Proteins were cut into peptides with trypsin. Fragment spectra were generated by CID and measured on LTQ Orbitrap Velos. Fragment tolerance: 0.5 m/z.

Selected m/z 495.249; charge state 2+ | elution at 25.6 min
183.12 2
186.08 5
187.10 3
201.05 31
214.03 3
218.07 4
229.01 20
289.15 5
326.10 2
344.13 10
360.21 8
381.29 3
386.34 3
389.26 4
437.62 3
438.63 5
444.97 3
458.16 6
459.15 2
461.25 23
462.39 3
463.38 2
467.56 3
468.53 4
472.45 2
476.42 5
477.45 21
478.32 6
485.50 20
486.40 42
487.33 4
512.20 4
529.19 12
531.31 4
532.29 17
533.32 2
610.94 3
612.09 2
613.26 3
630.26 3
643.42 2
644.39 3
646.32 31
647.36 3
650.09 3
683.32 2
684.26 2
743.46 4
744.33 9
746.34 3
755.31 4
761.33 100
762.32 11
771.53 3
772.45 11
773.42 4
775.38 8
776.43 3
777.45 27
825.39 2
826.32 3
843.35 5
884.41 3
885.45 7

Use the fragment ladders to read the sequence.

At charge 2+, a precursor m/z of 495.249 gives a neutral mass of 988.483 Da.

Reading from the C-terminal end, the y series starts at water plus a proton (19.018):
y2 218.07: +199.05 = a gap (could be A + K/Q, in either order)
y3 289.15: +71.08 = A
y4 360.21: +71.06 = A
y5 461.25: +101.04 = T
y6 532.29: +71.04 = A
y7 646.32: +114.03 = N
y8 761.33: +115.01 = D
Step from the last y ion to MH+: 228.16 = a gap (could be D + L/I, or E + V, or M + P, or N + N, in either order)

b ladder as read from the N-terminus, with a proton (1.007) as the base:
b2 229.01: +228.00 = a gap (could be D + L/I, or E + V, or M + P, or N + N, in either order)
b3 344.13: +115.12 = D
b4 458.16: +114.03 = N
b5 529.19: +71.03 = A
b6 630.26: +101.07 = T
b8 772.45: +142.19 = a gap consistent with A + A
b9 843.35: +70.90 = A
Mass difference, last b ion to MH+ minus H2O: 128.13 = K/Q

Partial sequence: (228.00 Da)DNATAAA(K/Q).

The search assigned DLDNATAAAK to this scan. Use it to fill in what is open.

228.00: DL, 228.111 by calculation
Total: 988.483 Da calculated, 988.483 Da from the precursor.

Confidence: 0.99
Peak identities: 218.07 = y2; 289.15 = y3; 360.21 = y4; 461.25 = y5; 532.29 = y6; 646.32 = y7; 761.33 = y8; 229.01 = b2; 344.13 = b3; 458.16 = b4; 529.19 = b5; 630.26 = b6; 772.45 = b8; 843.35 = b9; 326.10 = b3-18; 512.20 = b5-17; 613.26 = b6-17; 683.32 = b7-18; 684.26 = b7-17; 755.31 = b8-17; 825.39 = b9-18; 826.32 = b9-17; 201.05 = a2; 744.33 = y8-17 or a8; 486.40 = precursor-18^2; 459.15 = b4 iso1; 462.39 = y5 iso1; 533.32 = y6 iso1; 647.36 = y7 iso1; 762.32 = y8 iso1; 773.42 = b8 iso1